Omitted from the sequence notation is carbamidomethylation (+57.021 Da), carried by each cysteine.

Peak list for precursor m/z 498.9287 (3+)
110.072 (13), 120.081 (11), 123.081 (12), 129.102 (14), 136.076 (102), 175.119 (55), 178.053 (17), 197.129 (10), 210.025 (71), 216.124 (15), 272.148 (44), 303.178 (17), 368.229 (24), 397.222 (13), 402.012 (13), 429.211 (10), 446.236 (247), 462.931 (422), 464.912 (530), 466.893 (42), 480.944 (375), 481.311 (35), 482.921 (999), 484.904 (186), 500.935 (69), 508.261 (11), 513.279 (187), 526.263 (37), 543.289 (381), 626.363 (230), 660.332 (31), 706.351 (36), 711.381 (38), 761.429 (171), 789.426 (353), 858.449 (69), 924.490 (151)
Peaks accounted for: 175.119 y1 +R, 446.236 y4 +PSS, 543.289 y5 +P, 272.148 y5 2+, 706.351 y6 +Y, 513.279 b4, 626.363 b5 +L, 789.426 b6 +Y, 429.211 y4-NH3, 526.263 y5-NH3, 761.429 a6, 136.076 Imm-Y
Candidate: QRLDLYYPPSSR [99%]
PTMs: none
Chemical formula: C67H103N19O20
Theoretical neutral mass: 1493.7627 Da
Intensity explained: 37%
Cleavages seen: 6 of 11
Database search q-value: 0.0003
Measured neutral mass: 1493.764 Da

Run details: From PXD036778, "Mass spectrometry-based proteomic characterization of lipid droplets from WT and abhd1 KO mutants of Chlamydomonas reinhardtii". This one is from Chlamydomonas reinhardtii. Sample details: material: isolated lipid droplets; treatment: nitrogen starvation; genotype: wild type. Digestion enzyme: trypsin. Spectra were acquired on Q Exactive HF.